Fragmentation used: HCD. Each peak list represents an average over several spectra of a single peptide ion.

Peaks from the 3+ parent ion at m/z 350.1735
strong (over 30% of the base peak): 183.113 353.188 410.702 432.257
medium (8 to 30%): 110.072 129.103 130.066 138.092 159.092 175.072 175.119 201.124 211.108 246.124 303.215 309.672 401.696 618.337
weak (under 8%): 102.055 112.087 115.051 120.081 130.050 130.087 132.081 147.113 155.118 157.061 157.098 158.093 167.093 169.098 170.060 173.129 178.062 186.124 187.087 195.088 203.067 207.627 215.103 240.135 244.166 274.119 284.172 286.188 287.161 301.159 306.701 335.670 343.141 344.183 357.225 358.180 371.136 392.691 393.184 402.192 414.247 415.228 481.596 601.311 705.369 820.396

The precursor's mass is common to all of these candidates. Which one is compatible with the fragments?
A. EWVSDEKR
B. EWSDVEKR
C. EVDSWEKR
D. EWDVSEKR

Pick C, EVDSWEKR. Counting the matched b and y ions gives 3 for A, 3 for B, 9 for C and 5 for D.

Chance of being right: 99%
What each peak is: 102.055 is a(1) | 112.087 is R-NH3 immonium | 158.093 is y(1)-NH3 | 159.092 is W immonium | 175.072 is int. DS-CO | 175.119 is y(1) | 201.124 is a(2) | 203.067 is int. DS | 207.627 is y(3)-H2O²⁺ | 211.108 is b(2)-H2O | 215.103 is int. VD | 246.124 is int. SW-CO | 274.119 is int. SW | 286.188 is y(2)-NH3 | 301.159 is y(4)-NH3²⁺ | 303.215 is y(2) | 309.672 is y(4)²⁺ | 353.188 is y(5)²⁺ | 401.696 is y(6)-H2O²⁺ | 402.192 is y(6)-NH3²⁺ | 410.702 is y(6)²⁺ | 414.247 is y(3)-H2O | 415.228 is y(3)-NH3 | 432.257 is y(3) | 601.311 is y(4)-NH3 | 618.337 is y(4) | 705.369 is y(5) | 820.396 is y(6)